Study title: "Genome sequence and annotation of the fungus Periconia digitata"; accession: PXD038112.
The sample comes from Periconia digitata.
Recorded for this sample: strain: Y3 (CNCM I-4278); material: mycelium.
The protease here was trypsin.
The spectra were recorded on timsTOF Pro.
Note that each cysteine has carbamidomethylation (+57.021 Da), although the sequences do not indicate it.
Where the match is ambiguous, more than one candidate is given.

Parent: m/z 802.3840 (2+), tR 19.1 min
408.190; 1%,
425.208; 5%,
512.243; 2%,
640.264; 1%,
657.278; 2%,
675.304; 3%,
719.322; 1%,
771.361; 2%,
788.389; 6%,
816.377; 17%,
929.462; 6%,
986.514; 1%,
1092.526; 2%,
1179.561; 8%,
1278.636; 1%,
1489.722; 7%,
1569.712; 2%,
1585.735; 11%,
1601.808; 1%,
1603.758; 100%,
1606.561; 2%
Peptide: NPNVSYLPSGAGGEGGK [probable]
Mods: none | Formula: C68H106N20O25 | Calculated mass: 1602.7638 Da | Precursor mass error: -6.5 ppm | Intensity explained: 89% | Bond coverage: 7 of 16 | Protein: Prohibitin (PDIGIT_LOCUS14069, A0A9W4UQ39) | Residues: 252-268 | Organism: Periconia digitata | Neutral mass: 1602.753 Da | Stretches of unproven order: P2-N3, S9-K17
Matched peaks: 719.322 = y9, 816.377 = y10, 929.462 = y11, 1092.526 = y12, 1179.561 = y13, 1278.636 = y14, 1489.722 = y16, 425.208 = b4, 512.243 = b5, 675.304 = b6, 788.389 = b7, 408.190 = b4-NH3, 771.361 = b7-NH3, 1603.758 = precursor